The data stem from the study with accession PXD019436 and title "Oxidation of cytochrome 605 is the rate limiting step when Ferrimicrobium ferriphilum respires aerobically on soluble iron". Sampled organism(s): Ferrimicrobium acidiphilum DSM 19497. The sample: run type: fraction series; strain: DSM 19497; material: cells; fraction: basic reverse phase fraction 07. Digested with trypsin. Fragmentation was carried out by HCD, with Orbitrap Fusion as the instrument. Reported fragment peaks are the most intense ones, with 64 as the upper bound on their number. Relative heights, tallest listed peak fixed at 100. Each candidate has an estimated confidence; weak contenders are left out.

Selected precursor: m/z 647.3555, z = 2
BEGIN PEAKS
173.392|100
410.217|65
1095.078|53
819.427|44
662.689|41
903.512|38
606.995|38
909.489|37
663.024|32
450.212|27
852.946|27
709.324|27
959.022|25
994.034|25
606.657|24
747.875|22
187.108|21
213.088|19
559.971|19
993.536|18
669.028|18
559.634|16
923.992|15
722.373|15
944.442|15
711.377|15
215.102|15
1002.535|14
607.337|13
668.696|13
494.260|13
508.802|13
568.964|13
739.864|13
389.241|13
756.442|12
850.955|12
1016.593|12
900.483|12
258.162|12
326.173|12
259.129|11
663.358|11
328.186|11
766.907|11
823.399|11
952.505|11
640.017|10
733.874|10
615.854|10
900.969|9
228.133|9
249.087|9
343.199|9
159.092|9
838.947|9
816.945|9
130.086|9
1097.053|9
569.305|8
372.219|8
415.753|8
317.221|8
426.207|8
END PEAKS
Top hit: no reliable match
Precursor neutral mass: 1292.696 Da